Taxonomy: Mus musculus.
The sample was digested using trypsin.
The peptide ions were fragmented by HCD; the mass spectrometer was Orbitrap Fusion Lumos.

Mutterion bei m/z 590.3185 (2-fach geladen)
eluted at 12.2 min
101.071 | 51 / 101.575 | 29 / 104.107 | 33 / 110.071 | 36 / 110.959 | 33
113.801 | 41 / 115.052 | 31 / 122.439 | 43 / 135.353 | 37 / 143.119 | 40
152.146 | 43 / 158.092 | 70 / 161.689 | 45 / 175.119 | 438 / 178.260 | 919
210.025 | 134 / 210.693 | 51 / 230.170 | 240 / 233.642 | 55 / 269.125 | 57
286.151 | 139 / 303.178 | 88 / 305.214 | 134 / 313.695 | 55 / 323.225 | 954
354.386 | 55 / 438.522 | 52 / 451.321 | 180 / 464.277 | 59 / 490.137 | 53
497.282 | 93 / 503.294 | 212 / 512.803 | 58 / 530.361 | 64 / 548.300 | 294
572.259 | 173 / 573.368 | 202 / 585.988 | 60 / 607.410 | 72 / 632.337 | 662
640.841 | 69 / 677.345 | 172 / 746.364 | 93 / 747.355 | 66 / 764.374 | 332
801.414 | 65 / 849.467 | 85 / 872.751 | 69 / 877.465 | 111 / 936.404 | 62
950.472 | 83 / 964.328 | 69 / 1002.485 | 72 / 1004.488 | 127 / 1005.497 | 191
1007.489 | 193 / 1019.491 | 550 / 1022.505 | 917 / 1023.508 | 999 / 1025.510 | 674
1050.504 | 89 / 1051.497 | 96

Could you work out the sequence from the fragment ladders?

Precursor: m/z 590.3185; charge: 2+; neutral mass: 1178.622 Da.

y series from the C-terminal end, starting value H2O + H+ (19.018):
y1 175.119: +156.101 = R
y2 303.178: +128.059 = Q
y4 503.294: +200.116 = a gap, perhaps L/I + S, or T + V
y5 632.337: +129.043 = E
Intact peptide (MH+) less the final y ion: 547.29 = a gap, perhaps D + Q, or E + N, or G + W, after taking off the terminal +304.21

In the b series, reading runs from the N-terminus and begins at a proton (1.007):
b2 548.300: +547.293 = a gap, perhaps D + Q, or E + N, or G + W, after taking off the terminal +304.21
b3 677.345: +129.045 = E
b4 764.374: +87.029 = S
b5 877.465: +113.091 = L/I
From the end of the b ladder to the whole peptide (MH+, less water): 284.15 = a gap, perhaps Q + R

What the steps support is <547.293>ESLQR; they leave the rest open. L stands for leucine or isoleucine, which have the same mass.

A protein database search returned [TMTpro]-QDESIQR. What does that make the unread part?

547.293: [TMTpro]-QD, 547.293 by calculation
The whole peptide comes to 1178.622 Da, against 1178.622 measured.

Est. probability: 99%
Fragment assignments:
- 101.07: imm(Q)
- 158.09: y1-NH3
- 175.12: y1
- 286.15: y2-NH3
- 303.18: y2
- 305.21: whole tag
- 503.29: y4
- 548.30: b2
- 632.34: y5
- 677.35: b3
- 746.36: b4-H2O
- 764.37: b4
- 849.47: a5
- 877.47: b5